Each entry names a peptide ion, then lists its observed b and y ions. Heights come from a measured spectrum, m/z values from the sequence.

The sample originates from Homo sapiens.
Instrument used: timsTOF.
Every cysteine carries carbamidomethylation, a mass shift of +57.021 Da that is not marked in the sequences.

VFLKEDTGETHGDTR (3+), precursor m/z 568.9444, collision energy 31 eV
#1 mz: 391.19, int: 0.37 (y(3))
#2 mz: 448.22, int: 0.24 (y(4))
#3 mz: 487.22, int: 0.58 (y(9)²⁺)
#4 mz: 585.27, int: 0.24 (y(5))
#5 mz: 609.26, int: 1.00 (y(11)²⁺)
#6 mz: 629.31, int: 0.78 (b(11)²⁺)
#7 mz: 673.30, int: 0.64 (y(12)²⁺)
#8 mz: 686.32, int: 0.49 (y(6))
#9 mz: 729.84, int: 0.23 (y(13)²⁺)
#10 mz: 872.39, int: 0.82 (y(8))
#11 mz: 890.46, int: 0.31 (b(8))
#12 mz: 973.43, int: 0.37 (y(9))

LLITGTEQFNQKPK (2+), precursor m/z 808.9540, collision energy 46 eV
#1 mz: 227.18, int: 0.31 (b(2))
#2 mz: 340.26, int: 1.00 (b(3))
#3 mz: 372.26, int: 0.50 (y(3))
#4 mz: 441.31, int: 0.28 (b(4))
#5 mz: 500.32, int: 0.30 (y(4))
#6 mz: 614.36, int: 0.53 (y(5))
#7 mz: 728.42, int: 0.14 (b(7))
#8 mz: 761.43, int: 0.22 (y(6))
#9 mz: 856.48, int: 0.13 (b(8))
#10 mz: 889.49, int: 0.49 (y(7))
#11 mz: 1018.53, int: 0.38 (y(8))
#12 mz: 1117.59, int: 0.29 (b(10))
#13 mz: 1119.58, int: 0.24 (y(9))
#14 mz: 1176.60, int: 0.20 (y(10))
#15 mz: 1245.65, int: 0.18 (b(11))
#16 mz: 1277.65, int: 0.16 (y(11))
#17 mz: 1390.73, int: 0.36 (y(12))

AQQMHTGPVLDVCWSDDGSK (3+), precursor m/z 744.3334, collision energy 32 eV
#1 mz: 200.10, int: 0.28 (b(2))
#2 mz: 291.17, int: 0.16 (y(3))
#3 mz: 328.16, int: 0.16 (b(3))
#4 mz: 377.67, int: 0.11 (b(7)²⁺)
#5 mz: 397.67, int: 0.26 (y(7)²⁺)
#6 mz: 406.19, int: 0.20 (y(4))
#7 mz: 426.20, int: 0.23 (b(8)²⁺)
#8 mz: 475.73, int: 0.42 (b(9)²⁺)
#9 mz: 477.68, int: 0.73 (y(8)²⁺)
#10 mz: 521.22, int: 0.41 (y(5))
#11 mz: 527.22, int: 0.26 (y(9)²⁺)
#12 mz: 532.27, int: 0.25 (b(10)²⁺)
#13 mz: 584.73, int: 0.25 (y(10)²⁺)
#14 mz: 589.78, int: 1.00 (b(11)²⁺)
#15 mz: 596.26, int: 0.18 (b(5))
#16 mz: 608.25, int: 0.64 (y(6))
#17 mz: 639.32, int: 0.52 (b(12)²⁺)
#18 mz: 641.27, int: 0.23 (y(11)²⁺)
#19 mz: 697.31, int: 0.21 (b(6))
#20 mz: 719.33, int: 0.28 (b(13)²⁺)
#21 mz: 739.34, int: 0.18 (y(13)²⁺)
#22 mz: 754.33, int: 0.32 (b(7))
#23 mz: 767.85, int: 0.11 (y(14)²⁺)
#24 mz: 794.33, int: 0.70 (y(7))
#25 mz: 812.37, int: 0.19 (b(14)²⁺)
#26 mz: 851.38, int: 0.18 (b(8))
#27 mz: 855.89, int: 0.17 (b(15)²⁺)
#28 mz: 886.90, int: 0.15 (y(16)²⁺)
#29 mz: 950.45, int: 0.73 (b(9))
#30 mz: 952.42, int: 0.14 (y(17)²⁺)
#31 mz: 954.36, int: 0.54 (y(8))
#32 mz: 1016.45, int: 0.17 (y(18)²⁺)
#33 mz: 1042.94, int: 0.11 (b(19)²⁺)
#34 mz: 1053.43, int: 0.16 (y(9))
#35 mz: 1063.54, int: 0.18 (b(10))
#36 mz: 1168.46, int: 0.07 (y(10))
#37 mz: 1178.56, int: 0.21 (b(11))
#38 mz: 1277.63, int: 0.12 (b(12))
#39 mz: 1281.54, int: 0.16 (y(11))

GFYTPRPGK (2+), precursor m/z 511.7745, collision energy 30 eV
#1 mz: 301.19, int: 0.67 (y(3))
#2 mz: 368.16, int: 0.42 (b(3))
#3 mz: 457.29, int: 0.30 (y(4))
#4 mz: 469.21, int: 0.37 (b(4))
#5 mz: 554.34, int: 0.67 (y(5))
#6 mz: 655.39, int: 0.77 (y(6))
#7 mz: 818.45, int: 1.00 (y(7))
#8 mz: 819.41, int: 0.42 (b(7))

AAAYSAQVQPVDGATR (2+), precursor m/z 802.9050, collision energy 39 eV
#1 mz: 214.12, int: 0.11 (b(3))
#2 mz: 377.18, int: 0.32 (b(4))
#3 mz: 404.23, int: 0.35 (y(4))
#4 mz: 464.21, int: 0.15 (b(5))
#5 mz: 519.25, int: 0.28 (y(5))
#6 mz: 535.25, int: 0.23 (b(6))
#7 mz: 618.32, int: 0.16 (y(6))
#8 mz: 663.31, int: 0.57 (b(7))
#9 mz: 715.37, int: 1.00 (y(7))
#10 mz: 762.38, int: 0.11 (b(8))
#11 mz: 843.43, int: 0.72 (y(8))
#12 mz: 890.44, int: 0.11 (b(9))
#13 mz: 942.50, int: 0.35 (y(9))
#14 mz: 987.49, int: 0.06 (b(10))
#15 mz: 1070.56, int: 0.23 (y(10))
#16 mz: 1141.60, int: 0.18 (y(11))
#17 mz: 1228.63, int: 0.15 (y(12))

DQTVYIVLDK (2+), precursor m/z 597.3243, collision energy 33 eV
#1 mz: 345.14, int: 1.00 (b(3))
#2 mz: 375.22, int: 0.96 (y(3))
#3 mz: 444.21, int: 0.68 (b(4))
#4 mz: 474.29, int: 0.67 (y(4))
#5 mz: 587.38, int: 0.51 (y(5))
#6 mz: 607.27, int: 0.60 (b(5))
#7 mz: 750.44, int: 0.68 (y(6))
#8 mz: 819.42, int: 0.20 (b(7))
#9 mz: 849.51, int: 0.69 (y(7))
#10 mz: 950.56, int: 0.61 (y(8))

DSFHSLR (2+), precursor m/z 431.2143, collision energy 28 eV
#1 mz: 288.20, int: 0.43 (y(2))
#2 mz: 375.24, int: 0.58 (y(3))
#3 mz: 512.29, int: 1.00 (y(4))
#4 mz: 574.23, int: 0.05 (b(5))
#5 mz: 659.36, int: 0.40 (y(5))
#6 mz: 687.31, int: 0.07 (b(6))
#7 mz: 746.39, int: 0.08 (y(6))

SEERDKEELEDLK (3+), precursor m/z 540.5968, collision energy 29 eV
#1 mz: 375.22, int: 0.55 (y(3))
#2 mz: 437.70, int: 0.80 (b(7)²⁺)
#3 mz: 438.22, int: 0.26 (y(7)²⁺)
#4 mz: 504.27, int: 1.00 (y(4))
#5 mz: 558.76, int: 0.74 (b(9)²⁺)
#6 mz: 617.25, int: 0.81 (b(5))
#7 mz: 617.35, int: 0.25 (y(5))
#8 mz: 623.28, int: 0.14 (b(10)²⁺)
#9 mz: 637.83, int: 0.43 (y(10)²⁺)
#10 mz: 680.80, int: 0.76 (b(11)²⁺)
#11 mz: 746.39, int: 0.30 (y(6))
#12 mz: 875.44, int: 0.54 (y(7))
#13 mz: 1003.43, int: 0.61 (b(8))

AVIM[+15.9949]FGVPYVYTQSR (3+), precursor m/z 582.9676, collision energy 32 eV
#1 mz: 507.26, int: 0.43 (y(8)²⁺)
#2 mz: 578.30, int: 0.35 (b(5))
#3 mz: 635.32, int: 1.00 (b(6))
#4 mz: 734.39, int: 0.39 (b(7))
#5 mz: 831.44, int: 0.64 (b(8))
#6 mz: 916.45, int: 0.22 (y(7))

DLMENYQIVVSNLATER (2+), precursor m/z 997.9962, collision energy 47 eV
#1 mz: 304.16, int: 0.88 (y(2))
#2 mz: 405.21, int: 0.15 (y(3))
#3 mz: 489.20, int: 0.47 (b(4))
#4 mz: 603.24, int: 0.17 (b(5))
#5 mz: 703.37, int: 1.00 (y(6))
#6 mz: 766.31, int: 0.08 (b(6))
#7 mz: 790.41, int: 0.80 (y(7))
#8 mz: 889.47, int: 0.56 (y(8))
#9 mz: 894.37, int: 0.18 (b(7))
#10 mz: 988.54, int: 0.69 (y(9))
#11 mz: 1007.45, int: 0.26 (b(8))
#12 mz: 1101.63, int: 0.48 (y(10))
#13 mz: 1205.59, int: 0.47 (b(10))
#14 mz: 1229.68, int: 0.07 (y(11))

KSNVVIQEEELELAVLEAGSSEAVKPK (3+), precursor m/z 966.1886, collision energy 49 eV
#1 mz: 244.17, int: 0.47 (y(2))
#2 mz: 372.26, int: 0.44 (y(3))
#3 mz: 429.25, int: 0.67 (b(4))
#4 mz: 451.75, int: 0.70 (y(9)²⁺)
#5 mz: 487.27, int: 0.94 (y(10)²⁺)
#6 mz: 528.31, int: 0.46 (b(5))
#7 mz: 542.37, int: 0.34 (y(5))
#8 mz: 578.80, int: 0.89 (b(10)²⁺)
#9 mz: 635.34, int: 0.58 (b(11)²⁺)
#10 mz: 641.40, int: 0.58 (b(6))
#11 mz: 657.87, int: 0.53 (y(13)²⁺)
#12 mz: 671.41, int: 0.33 (y(6))
#13 mz: 699.86, int: 0.81 (b(12)²⁺)
#14 mz: 756.40, int: 0.87 (b(13)²⁺)
#15 mz: 758.44, int: 0.39 (y(7))
#16 mz: 769.46, int: 0.07 (b(7))
#17 mz: 791.92, int: 0.61 (b(14)²⁺)
#18 mz: 841.45, int: 1.00 (b(15)²⁺)
#19 mz: 898.50, int: 0.95 (b(8))
#20 mz: 902.49, int: 0.54 (y(9))
#21 mz: 973.53, int: 0.37 (y(10))
#22 mz: 1027.54, int: 0.15 (b(9))
#23 mz: 1064.55, int: 0.65 (y(20)²⁺)
#24 mz: 1102.57, int: 0.44 (y(11))
#25 mz: 1156.58, int: 0.46 (b(10))
#26 mz: 1215.66, int: 0.43 (y(12))
#27 mz: 1269.67, int: 0.33 (b(11))
#28 mz: 1398.71, int: 0.33 (b(12))

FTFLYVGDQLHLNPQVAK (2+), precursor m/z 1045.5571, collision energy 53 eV
#1 mz: 396.19, int: 1.00 (b(3))
#2 mz: 509.28, int: 0.75 (b(4))
#3 mz: 542.33, int: 0.27 (y(5))
#4 mz: 656.37, int: 0.28 (y(6))
#5 mz: 672.34, int: 0.36 (b(5))
#6 mz: 769.46, int: 0.54 (y(7))
#7 mz: 771.41, int: 0.29 (b(6))
#8 mz: 906.52, int: 0.07 (y(8))
#9 mz: 943.46, int: 0.14 (b(8))
#10 mz: 1019.60, int: 0.78 (y(9))
#11 mz: 1184.60, int: 0.26 (b(10))
#12 mz: 1319.71, int: 0.31 (y(12))
#13 mz: 1418.78, int: 0.15 (y(13))
#14 mz: 1581.84, int: 0.20 (y(14))